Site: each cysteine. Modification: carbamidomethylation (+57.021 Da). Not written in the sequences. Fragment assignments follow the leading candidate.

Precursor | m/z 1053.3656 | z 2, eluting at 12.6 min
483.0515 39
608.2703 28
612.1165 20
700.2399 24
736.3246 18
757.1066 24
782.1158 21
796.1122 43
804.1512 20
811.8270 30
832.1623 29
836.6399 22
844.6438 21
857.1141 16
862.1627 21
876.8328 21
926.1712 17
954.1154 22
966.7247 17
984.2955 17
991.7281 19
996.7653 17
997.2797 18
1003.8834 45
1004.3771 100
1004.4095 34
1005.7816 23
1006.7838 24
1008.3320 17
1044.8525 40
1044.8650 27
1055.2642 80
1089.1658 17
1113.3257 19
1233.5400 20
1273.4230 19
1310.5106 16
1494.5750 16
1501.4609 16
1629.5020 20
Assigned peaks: precursor-H3PO4++ = 1004.3771; precursor-NH3++ = 1044.8525; b7-H2O+ = 700.2399; b12-H2O+ = 1273.4230
Top hit: GSEEEGEGEEEEEEGGES[Phospho]K
Match probability: 30%
Lower-ranked matches: GS[Phospho]EEEGEGEEEEEEGGESK - 25%
Positional isomers that this scan does not fully resolve.
Measured neutral mass: 2104.717 Da

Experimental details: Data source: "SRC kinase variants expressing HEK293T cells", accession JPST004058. Material from Homo sapiens was analysed. Recorded for this sample: strain: HEK293T; material: cell lysate; extract: TiO2 phosphopeptide enrichment. For digestion, trypsin was used.